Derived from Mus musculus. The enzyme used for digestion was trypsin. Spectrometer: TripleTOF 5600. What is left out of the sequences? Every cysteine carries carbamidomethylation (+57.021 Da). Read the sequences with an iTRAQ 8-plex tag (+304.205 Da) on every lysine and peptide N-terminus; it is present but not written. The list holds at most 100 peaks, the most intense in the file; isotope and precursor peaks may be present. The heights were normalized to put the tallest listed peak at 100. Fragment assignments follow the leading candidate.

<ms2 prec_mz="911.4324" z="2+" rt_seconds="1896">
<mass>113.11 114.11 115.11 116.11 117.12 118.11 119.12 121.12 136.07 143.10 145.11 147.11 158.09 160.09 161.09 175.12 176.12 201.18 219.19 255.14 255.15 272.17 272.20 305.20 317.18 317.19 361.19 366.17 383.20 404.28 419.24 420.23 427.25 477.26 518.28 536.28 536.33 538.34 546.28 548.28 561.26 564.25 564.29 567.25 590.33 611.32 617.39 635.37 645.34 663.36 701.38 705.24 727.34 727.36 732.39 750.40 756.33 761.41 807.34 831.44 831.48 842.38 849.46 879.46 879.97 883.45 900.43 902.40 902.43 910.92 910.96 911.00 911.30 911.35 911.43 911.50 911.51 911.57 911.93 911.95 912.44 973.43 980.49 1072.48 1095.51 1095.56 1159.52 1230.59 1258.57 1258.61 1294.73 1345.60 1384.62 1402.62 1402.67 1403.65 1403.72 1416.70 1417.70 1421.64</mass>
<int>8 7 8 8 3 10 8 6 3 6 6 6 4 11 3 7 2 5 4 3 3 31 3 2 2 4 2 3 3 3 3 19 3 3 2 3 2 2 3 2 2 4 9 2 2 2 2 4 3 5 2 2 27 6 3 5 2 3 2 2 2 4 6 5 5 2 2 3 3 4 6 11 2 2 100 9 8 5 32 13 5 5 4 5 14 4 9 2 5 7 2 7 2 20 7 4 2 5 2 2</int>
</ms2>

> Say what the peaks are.
tag reporter	113.11
tag reporter	114.11
tag reporter	115.11
tag reporter	116.11
tag reporter	117.12
tag reporter	118.11
tag reporter	119.12
tag reporter	121.12
imm. Y	136.07
y_1-NH3	158.09
y_2-NH3	255.14
y_2	272.17
y_3-H2O	383.20
b_1	420.23
b_2	477.26
b_3-H2O	546.28
b_3	564.29
a_4	635.37
b_4-H2O	645.34
b_4	663.36
y_5	727.34
b_5-H2O	732.39
b_5	750.40
b_6-H2O	831.44
y_6	842.38
b_6	849.46
parent-H2O++	902.43
b_7	980.49
y_8	1072.48
b_8	1095.51
y_9	1159.52
a_9	1230.59
y_10	1258.57
b_9	1258.61
y_11	1345.60
y_12-H2O	1384.62
y_12	1402.62
b_10-H2O	1403.65
b_10	1421.64

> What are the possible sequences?
DGSVSVMDYYEPR (99%)